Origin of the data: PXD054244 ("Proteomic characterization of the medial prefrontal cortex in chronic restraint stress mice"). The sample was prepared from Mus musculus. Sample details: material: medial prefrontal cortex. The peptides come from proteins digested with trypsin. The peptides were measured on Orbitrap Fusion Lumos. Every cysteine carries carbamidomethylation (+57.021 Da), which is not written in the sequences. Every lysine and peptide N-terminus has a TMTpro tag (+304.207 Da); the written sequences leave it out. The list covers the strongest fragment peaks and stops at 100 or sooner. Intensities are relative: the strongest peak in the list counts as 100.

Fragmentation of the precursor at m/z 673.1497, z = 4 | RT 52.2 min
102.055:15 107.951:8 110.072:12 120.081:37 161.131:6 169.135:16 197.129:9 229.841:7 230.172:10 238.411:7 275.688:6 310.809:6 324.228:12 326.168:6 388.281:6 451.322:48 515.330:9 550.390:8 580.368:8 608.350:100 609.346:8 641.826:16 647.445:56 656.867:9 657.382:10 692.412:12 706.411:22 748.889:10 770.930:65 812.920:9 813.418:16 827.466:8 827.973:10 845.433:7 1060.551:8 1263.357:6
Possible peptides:
1) KYEADPVELFEIPVK - confident, 99%
PTMs: only the fixed ones | Elemental formula: C108[13C]21H204N20[15N]6O34 | Matched intensity: 64% | Backbone bonds with an ion: 6 of 14 | Species: Mus musculus
Fragment matches: 102.055 -> immonium E | 120.081 -> immonium F | 169.135 -> internal-PV-CO | 197.129 -> internal-PV | 324.228 -> y3++ | 451.322 -> y1 | 550.390 -> y2 | 608.350 -> b5++ | 647.445 -> y3 | 706.411 -> b7++ | 770.930 -> b8++